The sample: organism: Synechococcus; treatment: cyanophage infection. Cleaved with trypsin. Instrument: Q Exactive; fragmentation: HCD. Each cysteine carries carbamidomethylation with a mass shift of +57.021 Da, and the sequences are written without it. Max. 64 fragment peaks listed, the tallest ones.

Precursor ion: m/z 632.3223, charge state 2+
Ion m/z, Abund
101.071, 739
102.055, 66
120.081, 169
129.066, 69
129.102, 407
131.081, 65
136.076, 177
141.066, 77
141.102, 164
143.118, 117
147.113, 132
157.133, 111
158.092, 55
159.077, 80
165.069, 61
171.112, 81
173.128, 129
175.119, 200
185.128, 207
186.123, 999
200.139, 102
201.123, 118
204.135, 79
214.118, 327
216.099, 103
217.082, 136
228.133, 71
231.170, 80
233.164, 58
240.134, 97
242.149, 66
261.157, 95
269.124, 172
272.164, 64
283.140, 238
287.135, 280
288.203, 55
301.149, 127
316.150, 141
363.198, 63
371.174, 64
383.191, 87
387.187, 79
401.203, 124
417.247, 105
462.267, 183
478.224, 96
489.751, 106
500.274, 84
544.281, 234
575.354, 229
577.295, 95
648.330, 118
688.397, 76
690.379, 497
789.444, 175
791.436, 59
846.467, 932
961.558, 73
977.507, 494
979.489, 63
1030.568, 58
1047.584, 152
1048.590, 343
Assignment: ASQMGVDLSTVR
ID confidence: 99%
Chemical formula: C51H90N16O19S; Theoretical neutral mass: 1262.6289 Da; Error: +0.9 ppm; Share of listed intensity explained: 41%
Fragment assignments: 175.119: y1; 462.267: y4; 575.354: y5; 690.379: y6; 789.444: y7; 846.467: y8; 977.507: y9; 159.077: b2; 287.135: b3; 158.092: y1-NH3; 544.281: y10-H2O++; 141.066: b2-H2O; 269.124: b3-H2O; 131.081: a2; 316.150: int DLS; 101.071: imm Q